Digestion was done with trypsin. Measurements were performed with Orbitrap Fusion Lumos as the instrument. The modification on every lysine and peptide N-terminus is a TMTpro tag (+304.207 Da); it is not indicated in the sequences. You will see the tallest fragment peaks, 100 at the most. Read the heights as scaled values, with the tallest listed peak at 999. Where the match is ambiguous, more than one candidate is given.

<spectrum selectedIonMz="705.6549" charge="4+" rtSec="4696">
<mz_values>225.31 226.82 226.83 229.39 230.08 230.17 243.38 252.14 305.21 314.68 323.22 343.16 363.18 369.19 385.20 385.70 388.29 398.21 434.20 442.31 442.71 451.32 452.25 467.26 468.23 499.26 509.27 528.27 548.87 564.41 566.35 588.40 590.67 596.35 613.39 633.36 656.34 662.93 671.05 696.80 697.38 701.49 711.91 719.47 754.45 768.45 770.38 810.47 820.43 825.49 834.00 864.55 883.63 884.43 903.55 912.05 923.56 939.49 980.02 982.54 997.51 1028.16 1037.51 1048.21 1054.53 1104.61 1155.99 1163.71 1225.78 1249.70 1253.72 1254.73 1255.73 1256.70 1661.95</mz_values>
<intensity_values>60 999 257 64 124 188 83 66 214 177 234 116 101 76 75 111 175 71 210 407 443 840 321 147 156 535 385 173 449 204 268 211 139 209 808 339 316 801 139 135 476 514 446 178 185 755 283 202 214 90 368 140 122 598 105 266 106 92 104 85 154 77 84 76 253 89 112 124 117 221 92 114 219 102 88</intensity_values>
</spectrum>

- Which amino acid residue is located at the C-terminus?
  Residue: lysine (K).

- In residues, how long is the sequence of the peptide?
  17 residues.

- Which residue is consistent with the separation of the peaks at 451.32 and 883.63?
  Gap 432.31: lysine (K) with a TMTpro tag, residue mass 432.30.

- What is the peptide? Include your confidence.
  M(+15.99)GFNNLGVDNLVENVKK
Confidence: almost certain, 99%

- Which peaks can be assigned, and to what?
  305.21: intact tag, 343.16: internal DNL, 442.31: y2^2+, 451.32: y1, 452.25: b1, 509.27: b2, 548.87: y4^2+, 613.39: y5^2+, 656.34: b3, 662.93: y6^2+, 719.47: y7^2+, 770.38: b4, 820.43: b5-CH4SO, 825.49: y9-NH3^2+, 834.00: y9^2+, 883.63: y2, 884.43: b5, 912.05: y11^2+, 997.51: b6, 1037.51: b7-NH3, 1054.53: b7, 1225.78: y5

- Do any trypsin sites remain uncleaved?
  1, after K16.

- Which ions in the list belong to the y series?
  y1, y2, y4, y5, y6, y7, y9 and y11.

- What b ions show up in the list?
  b1, b2, b3, b4, b5, b6 and b7.